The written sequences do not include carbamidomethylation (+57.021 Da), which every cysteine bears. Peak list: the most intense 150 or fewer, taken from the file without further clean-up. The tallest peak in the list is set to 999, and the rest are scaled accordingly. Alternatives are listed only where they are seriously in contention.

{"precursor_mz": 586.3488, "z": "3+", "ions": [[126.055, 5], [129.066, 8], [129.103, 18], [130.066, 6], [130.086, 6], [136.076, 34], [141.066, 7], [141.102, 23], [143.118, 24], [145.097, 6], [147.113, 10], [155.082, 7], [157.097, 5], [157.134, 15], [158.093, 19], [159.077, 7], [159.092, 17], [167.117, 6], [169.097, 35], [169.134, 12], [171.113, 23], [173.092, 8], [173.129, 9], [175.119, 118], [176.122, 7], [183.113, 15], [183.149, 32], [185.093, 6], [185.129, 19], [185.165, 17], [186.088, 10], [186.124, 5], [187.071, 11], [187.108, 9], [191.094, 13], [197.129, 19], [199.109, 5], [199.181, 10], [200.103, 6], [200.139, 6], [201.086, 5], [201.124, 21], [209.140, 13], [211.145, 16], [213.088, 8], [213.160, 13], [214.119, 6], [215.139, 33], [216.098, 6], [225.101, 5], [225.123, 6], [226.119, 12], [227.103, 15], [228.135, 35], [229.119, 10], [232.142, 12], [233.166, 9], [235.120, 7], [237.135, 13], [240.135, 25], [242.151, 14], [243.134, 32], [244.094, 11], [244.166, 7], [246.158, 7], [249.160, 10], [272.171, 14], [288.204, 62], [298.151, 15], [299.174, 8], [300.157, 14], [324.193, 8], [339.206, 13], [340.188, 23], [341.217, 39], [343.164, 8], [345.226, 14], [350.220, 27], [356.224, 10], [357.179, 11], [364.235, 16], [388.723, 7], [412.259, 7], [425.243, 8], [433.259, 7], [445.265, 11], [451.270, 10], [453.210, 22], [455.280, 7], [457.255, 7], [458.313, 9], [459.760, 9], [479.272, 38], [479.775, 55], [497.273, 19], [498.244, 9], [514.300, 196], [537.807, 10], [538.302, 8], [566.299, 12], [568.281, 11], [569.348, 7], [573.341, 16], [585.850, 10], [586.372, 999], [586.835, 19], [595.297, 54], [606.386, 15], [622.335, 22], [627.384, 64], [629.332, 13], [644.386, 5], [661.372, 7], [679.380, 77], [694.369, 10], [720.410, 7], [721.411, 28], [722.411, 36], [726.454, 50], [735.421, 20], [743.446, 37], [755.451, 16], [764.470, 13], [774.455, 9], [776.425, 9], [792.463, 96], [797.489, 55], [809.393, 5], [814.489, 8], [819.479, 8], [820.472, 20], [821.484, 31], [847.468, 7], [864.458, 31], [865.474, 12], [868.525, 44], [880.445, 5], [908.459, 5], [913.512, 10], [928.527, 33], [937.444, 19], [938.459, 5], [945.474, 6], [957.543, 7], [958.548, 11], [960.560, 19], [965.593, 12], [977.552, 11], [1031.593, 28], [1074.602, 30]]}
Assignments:
y1: 175.119
y2: 288.204
y4: 514.300
y5: 627.384
y6: 726.454
y7: 797.489
y8: 868.525
b3: 364.235
b4: 451.270
b6: 679.380
b7: 792.463
b8^2: 445.265
b9: 960.560
b10: 1031.593
b14^2: 735.421
y1-NH3: 158.093
y4-NH3: 497.273
b4-H2O: 433.259
b6-H2O: 661.372
b7-H2O: 774.455
a2: 199.181
a7: 764.470
int(PAA): 240.135
int(AAV): 242.151
int(PAAV): 339.206
int(LPE): 340.188
int(HSID): 453.210
y1 13C: 176.122
Possible sequences: {"ILHSIDIPAAVLPEIR": "99%"}
Formula: C81H137N21O22; Theoretical neutral mass: 1756.0247 Da; Error: -0.1 ppm; Share of listed intensity explained: 28%; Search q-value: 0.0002; Source protein: Glycerol kinase (glpK1, A0ABY3ZC29); Species: Streptomyces rimosus; Observed mass: 1756.025 Da; Residues the ladder does not order: I1-H3, I5-D6, P13-E14

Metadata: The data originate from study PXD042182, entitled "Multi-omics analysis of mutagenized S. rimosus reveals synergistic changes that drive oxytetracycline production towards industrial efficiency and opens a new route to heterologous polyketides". Sample from Streptomyces rimosus subsp. rimosus. Digested with trypsin. Instrument for these spectra: Q Exactive HF. These are deconvoluted peaks, so an ion of higher charge, the precursor included, can appear at its 1+ m/z.